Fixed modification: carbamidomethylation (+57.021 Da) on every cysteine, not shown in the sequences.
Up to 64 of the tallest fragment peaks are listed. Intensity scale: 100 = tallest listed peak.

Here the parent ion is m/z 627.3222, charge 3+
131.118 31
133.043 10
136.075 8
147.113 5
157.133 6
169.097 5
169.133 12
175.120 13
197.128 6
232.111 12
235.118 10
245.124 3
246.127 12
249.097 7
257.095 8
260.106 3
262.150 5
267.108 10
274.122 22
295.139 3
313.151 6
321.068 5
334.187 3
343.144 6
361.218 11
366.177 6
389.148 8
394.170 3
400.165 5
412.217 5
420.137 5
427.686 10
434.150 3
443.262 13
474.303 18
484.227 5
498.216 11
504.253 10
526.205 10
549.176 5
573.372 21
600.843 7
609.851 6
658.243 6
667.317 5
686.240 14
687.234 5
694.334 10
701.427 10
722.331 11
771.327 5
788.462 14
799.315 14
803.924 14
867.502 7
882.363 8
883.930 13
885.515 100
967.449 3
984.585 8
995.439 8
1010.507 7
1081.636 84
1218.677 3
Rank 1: LCCVEHPVPSQVIVSR
Confidence: 99%
Next best: -
PTMs: only the fixed ones; Elemental formula: C80H134N24O24S2; Calculated monoisotopic mass: 1878.9444 Da; Cleavages seen: 14 of 15; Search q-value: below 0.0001; From protein: Piwi (DPMN_150059, A0A9D4J1P3); Location: 641-656; Species: Dreissena polymorpha; Measured neutral mass: 1878.945 Da; Stretches of unproven order: V4-E5
Ions assigned:
131.118 31 unassigned
133.043 10 Imm-C(cam)
136.075 8 unassigned
147.113 5 unassigned
157.133 6 unassigned
169.097 5 unassigned
169.133 12 internal-PV-CO
175.120 13 y1
197.128 6 internal-PV
232.111 12 internal-CV-CO
235.118 10 internal-HP
245.124 3 y2-NH3
246.127 12 a2
249.097 7 internal-EH-H2O
257.095 8 unassigned
260.106 3 internal-CV
262.150 5 y2
267.108 10 internal-EH
274.122 22 b2
295.139 3 internal-PSQ-H2O
313.151 6 internal-PSQ
321.068 5 internal-CC
334.187 3 internal-HPV
343.144 6 unassigned
361.218 11 y3
366.177 6 internal-VEH
389.148 8 internal-CVE
394.170 3 unassigned
400.165 5 b6++
412.217 5 internal-VPSQ
420.137 5 internal-CCV
427.686 10 unassigned
434.150 3 b3
443.262 13 y8++
474.303 18 y4
484.227 5 unassigned
498.216 11 b8++
504.253 10 unassigned
526.205 10 internal-CVEH
549.176 5 internal-CCVE
573.372 21 y5
600.843 7 y11-H2O++
609.851 6 y11++
658.243 6 unassigned
667.317 5 unassigned
686.240 14 unassigned
687.234 5 unassigned
694.334 10 unassigned
701.427 10 y6
722.331 11 unassigned
771.327 5 a6
788.462 14 y7
799.315 14 b6
803.924 14 y14++
867.502 7 y8-H2O
882.363 8 unassigned
883.930 13 y15++
885.515 100 y8
967.449 3 a8
984.585 8 y9
995.439 8 b8
1010.507 7 unassigned
1081.636 84 y10
1218.677 3 y11

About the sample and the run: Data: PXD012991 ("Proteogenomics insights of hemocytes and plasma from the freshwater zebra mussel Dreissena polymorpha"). Derived from Dreissena polymorpha. Proteins were subjected to digestion with trypsin. Measured on Q Exactive.